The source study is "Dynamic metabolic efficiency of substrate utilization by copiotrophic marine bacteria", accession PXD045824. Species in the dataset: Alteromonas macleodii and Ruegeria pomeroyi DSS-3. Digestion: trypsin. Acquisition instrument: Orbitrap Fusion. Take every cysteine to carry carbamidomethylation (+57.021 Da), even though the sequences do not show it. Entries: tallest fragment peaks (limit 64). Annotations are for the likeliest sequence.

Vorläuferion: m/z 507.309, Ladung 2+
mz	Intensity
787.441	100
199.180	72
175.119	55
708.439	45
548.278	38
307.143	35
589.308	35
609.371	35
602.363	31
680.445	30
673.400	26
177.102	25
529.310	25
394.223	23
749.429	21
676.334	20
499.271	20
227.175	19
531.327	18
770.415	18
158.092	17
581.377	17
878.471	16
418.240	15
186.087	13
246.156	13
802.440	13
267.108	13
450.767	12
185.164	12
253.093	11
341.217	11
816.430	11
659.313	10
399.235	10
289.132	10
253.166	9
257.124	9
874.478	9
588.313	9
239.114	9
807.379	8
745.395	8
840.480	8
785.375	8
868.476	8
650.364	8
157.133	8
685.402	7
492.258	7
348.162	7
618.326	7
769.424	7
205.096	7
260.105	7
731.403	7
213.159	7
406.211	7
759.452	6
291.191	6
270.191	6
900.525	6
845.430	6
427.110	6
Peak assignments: 175.119 = y1 +R | 418.240 = y3 +KD | 531.327 = y4 +I | 602.363 = y5 +A | 673.400 = y6 +A | 787.441 = y7 +N | 394.223 = y7^2+ | 900.525 = y8 +I | 450.767 = y8^2+ | 227.175 = b2 +LI | 341.217 = b3 +N | 158.092 = y1-NH3 | 769.424 = y7-H2O | 770.415 = y7-NH3 | 199.180 = a2 | 257.124 = int NAA
Best match: LINAAIKDR
Certainty: 0.99
Formula: C44H80N14O13; Theoretical neutral mass: 1012.6029 Da; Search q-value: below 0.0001; Taxon: Ruegeria pomeroyi; Precursor neutral mass: 1012.603 Da; Order not shown by the fragments: K7-D8
Apparently also in the isolation window: LREPIVCK (2+), giving 270.191 = b2 | 307.143 = y2 | 399.235 = b3 | 406.211 = y3 | 609.371 = b5 | 708.439 = b6 | 745.395 = y6 | 868.476 = b7